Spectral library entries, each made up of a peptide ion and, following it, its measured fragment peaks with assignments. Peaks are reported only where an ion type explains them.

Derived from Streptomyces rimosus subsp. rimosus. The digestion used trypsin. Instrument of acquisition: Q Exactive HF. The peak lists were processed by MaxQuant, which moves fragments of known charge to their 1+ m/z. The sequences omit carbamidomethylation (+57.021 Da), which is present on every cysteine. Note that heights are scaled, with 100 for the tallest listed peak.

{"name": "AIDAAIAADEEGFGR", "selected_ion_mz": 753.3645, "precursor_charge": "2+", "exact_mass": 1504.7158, "masses": [112.088, 120.081, 157.134, 175.120, 185.129, 258.109, 300.156, 371.194, 414.237, 436.231, 442.231, 565.275, 694.322, 809.344, 880.375, 951.418, 1064.504, 1135.539, 1321.603], "heights": [8, 20, 39, 29, 28, 26, 37, 29, 8, 16, 41, 9, 30, 21, 42, 100, 59, 27, 20], "ion": ["Imm-R-NH3", "Imm-F", "a2", "y1", "b2", "int(DAA)", "b3", "b4", "a5", "y4", "b5", "y5", "y6", "y7", "y8", "y9", "y10", "y11", "y13"]}
Estimated probability: 0.99

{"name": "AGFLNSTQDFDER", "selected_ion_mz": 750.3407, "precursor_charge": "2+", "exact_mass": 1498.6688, "masses": [120.081, 175.120, 202.083, 228.135, 276.135, 304.163, 419.191, 566.260, 681.286, 792.318, 809.344, 910.392, 979.417, 997.424, 1093.464, 1111.469, 1207.524, 1224.551], "heights": [100, 23, 4, 7, 51, 50, 5, 19, 14, 4, 18, 30, 5, 51, 4, 76, 4, 16], "ion": ["Imm-F", "y1", "int(NS)", "int(LN)", "b3", "y2", "y3", "y4", "y5", "y6-NH3", "y6", "y7", "y8-H2O", "y8", "y9-H2O", "y9", "y10-NH3", "y10"]}
Estimated probability: 0.99

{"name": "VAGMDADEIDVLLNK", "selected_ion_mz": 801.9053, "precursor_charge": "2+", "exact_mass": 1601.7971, "masses": [129.103, 143.118, 147.114, 161.075, 171.113, 187.072, 189.070, 213.160, 215.140, 228.135, 229.118, 243.134, 244.130, 261.157, 304.096, 328.188, 374.241, 375.136, 441.269, 487.326, 586.394, 701.423, 814.511, 943.551, 1058.584, 1129.609, 1244.639, 1375.690, 1432.693], "heights": [29, 64, 16, 16, 68, 13, 16, 12, 15, 100, 11, 13, 12, 53, 27, 18, 39, 27, 14, 52, 25, 30, 21, 22, 45, 42, 75, 12, 30], "ion": ["y1-H2O", "a2", "y1", "int(GM-CO)", "b2", "int(DA)", "int(GM)", "int(VL)", "int(EI-CO)", "b3", "int(ID)", "int(EI)", "y2-NH3", "y2", "int(GMD)", "int(IDV)", "y3", "int(AGMD)", "int(IDVL)", "y4", "y5", "y6", "y7", "y8", "y9", "y10", "y11", "y12", "y13"]}
Estimated probability: 0.99

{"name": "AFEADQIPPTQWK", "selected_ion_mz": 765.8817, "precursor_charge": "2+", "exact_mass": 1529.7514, "masses": [120.081, 129.103, 130.087, 147.113, 159.092, 171.113, 191.118, 199.109, 219.114, 244.093, 277.120, 315.131, 333.194, 348.157, 419.194, 424.221, 534.224, 610.301, 659.356, 662.280, 738.388, 756.407, 869.500, 980.531, 1112.566], "heights": [15, 16, 3, 8, 6, 5, 17, 3, 17, 6, 3, 6, 3, 10, 4, 6, 3, 6, 7, 4, 10, 100, 7, 2, 3], "ion": ["Imm-F", "y1-H2O", "y1-NH3", "y1", "Imm-W", "int(PT-CO)", "a2", "int(PT)", "b2", "int(DQ)", "int(FE)", "int(ADQ)", "y2", "b3", "b4", "int(PPTQ)", "b5", "int(PPTQW)", "y5", "b6", "y6-H2O", "y6", "y7", "y8-NH3", "y9"]}
Estimated probability: 0.99

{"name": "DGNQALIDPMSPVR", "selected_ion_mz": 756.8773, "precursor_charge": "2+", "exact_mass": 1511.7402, "masses": [169.134, 172.072, 173.056, 175.119, 185.129, 197.129, 200.103, 229.118, 243.110, 269.089, 287.099, 300.130, 354.214, 371.241, 398.131, 415.158, 458.274, 468.181, 469.169, 486.195, 571.284, 582.253, 599.277, 669.341, 686.367, 801.393, 914.478, 1027.563, 1098.600, 1226.660], "heights": [2, 2, 4, 10, 2, 3, 2, 2, 3, 3, 8, 2, 2, 5, 4, 6, 4, 2, 8, 10, 2, 5, 4, 3, 100, 24, 26, 28, 19, 2], "ion": ["int(PV-CO)", "int(GN)", "b2", "y1", "int(AL)", "int(PV)", "int(QA)", "int(ID)", "int(NQ)", "b3-H2O", "b3", "int(GNQ)", "y3-NH3", "y3", "b4-NH3", "b4", "y4", "b5-H2O", "b5-NH3", "b5", "a6", "b6-NH3", "b6", "y6-NH3", "y6", "y7", "y8", "y9", "y10", "y11"]}
Estimated probability: 0.99